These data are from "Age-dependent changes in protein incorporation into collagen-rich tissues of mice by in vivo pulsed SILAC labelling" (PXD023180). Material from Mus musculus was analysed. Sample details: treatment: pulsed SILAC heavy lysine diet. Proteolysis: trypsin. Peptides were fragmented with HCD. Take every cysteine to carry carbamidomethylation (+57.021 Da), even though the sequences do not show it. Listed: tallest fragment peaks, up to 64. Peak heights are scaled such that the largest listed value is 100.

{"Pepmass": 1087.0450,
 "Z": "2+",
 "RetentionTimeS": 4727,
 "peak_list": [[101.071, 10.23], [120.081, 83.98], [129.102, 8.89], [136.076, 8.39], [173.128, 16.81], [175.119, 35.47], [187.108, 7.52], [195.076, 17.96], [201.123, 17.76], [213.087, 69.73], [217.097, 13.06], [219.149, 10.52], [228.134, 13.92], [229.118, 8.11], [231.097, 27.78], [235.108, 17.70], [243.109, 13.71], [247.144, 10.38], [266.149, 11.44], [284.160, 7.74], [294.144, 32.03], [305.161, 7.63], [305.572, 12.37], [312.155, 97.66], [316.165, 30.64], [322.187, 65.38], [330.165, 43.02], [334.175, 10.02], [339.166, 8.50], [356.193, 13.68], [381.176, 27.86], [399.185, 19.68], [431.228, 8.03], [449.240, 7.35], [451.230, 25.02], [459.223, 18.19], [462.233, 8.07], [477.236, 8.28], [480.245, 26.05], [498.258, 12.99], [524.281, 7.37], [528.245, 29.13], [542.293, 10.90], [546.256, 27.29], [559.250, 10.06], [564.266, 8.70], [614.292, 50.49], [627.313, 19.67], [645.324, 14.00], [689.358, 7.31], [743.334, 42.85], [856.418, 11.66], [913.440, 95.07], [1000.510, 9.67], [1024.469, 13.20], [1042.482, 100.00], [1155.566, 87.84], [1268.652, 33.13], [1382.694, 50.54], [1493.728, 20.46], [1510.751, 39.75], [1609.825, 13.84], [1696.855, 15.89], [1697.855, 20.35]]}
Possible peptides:
1. ETVFSVQNLIEGLEYEFR: confident, 99%
Modified residues: none
Molecular formula: C99H149N23O32
Mass error: +0.7 ppm
Intensity explained: 82%
Backbone bonds with an ion: 16 of 17
Residues whose order the peaks leave open: E1-T2
Annotation: {"101.07": "Imm-Q", "120.08": "Imm-F", "136.08": "Imm-Y", "173.13": "internal-TV-CO", "175.12": "y1", "187.11": "internal-SV", "201.12": "internal-TV", "213.09": "b2-H2O", "217.10": "internal-FS-H2O", "219.15": "internal-VF-CO", "228.13": "internal-VQ", "231.10": "b2", "235.11": "internal-FS", "243.11": "internal-QN", "247.14": "internal-VF", "305.16": "y2-NH3", "312.16": "b3-H2O", "316.17": "internal-VFS-H2O", "322.19": "y2", "330.17": "b3", "334.18": "internal-VFS", "356.19": "internal-QNL", "449.24": "a4", "451.23": "y3", "459.22": "b4-H2O", "462.23": "internal-FSVQ", "477.24": "b4", "546.26": "b5-H2O", "564.27": "b5", "614.29": "y4", "645.32": "b6-H2O", "743.33": "y5", "856.42": "y6", "913.44": "y7", "1000.51": "b9-H2O", "1024.47": "y8-H2O", "1042.48": "y8", "1155.57": "y9", "1268.65": "y10", "1382.69": "y11", "1493.73": "y12-NH3", "1510.75": "y12", "1609.83": "y13", "1696.86": "y14", "1697.86": "y14 M+1"}